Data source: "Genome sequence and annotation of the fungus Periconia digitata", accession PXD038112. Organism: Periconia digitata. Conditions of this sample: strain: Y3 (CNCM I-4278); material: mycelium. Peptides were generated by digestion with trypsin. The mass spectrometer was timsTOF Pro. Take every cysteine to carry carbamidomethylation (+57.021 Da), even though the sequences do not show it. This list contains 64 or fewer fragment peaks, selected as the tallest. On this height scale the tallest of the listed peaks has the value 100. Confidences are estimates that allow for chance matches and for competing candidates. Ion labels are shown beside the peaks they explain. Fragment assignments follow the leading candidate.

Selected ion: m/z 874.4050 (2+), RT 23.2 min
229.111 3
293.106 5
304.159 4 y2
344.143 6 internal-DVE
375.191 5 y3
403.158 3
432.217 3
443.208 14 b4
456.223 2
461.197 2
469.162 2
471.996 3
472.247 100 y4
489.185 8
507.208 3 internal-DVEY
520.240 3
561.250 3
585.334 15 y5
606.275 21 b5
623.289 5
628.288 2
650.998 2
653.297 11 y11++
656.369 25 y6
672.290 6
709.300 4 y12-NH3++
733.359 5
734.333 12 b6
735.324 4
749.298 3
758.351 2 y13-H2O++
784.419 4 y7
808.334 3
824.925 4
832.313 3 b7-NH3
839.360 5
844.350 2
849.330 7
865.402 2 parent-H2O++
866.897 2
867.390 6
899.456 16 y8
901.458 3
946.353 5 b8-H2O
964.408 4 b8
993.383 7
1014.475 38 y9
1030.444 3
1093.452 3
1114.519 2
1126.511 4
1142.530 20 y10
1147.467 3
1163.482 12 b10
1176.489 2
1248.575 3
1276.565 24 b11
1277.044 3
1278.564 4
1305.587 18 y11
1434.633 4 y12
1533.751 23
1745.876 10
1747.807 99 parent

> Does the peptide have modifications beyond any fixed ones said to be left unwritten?
No.

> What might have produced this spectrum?
VDVEYQDDQALPAER
Estimated probability: 0.99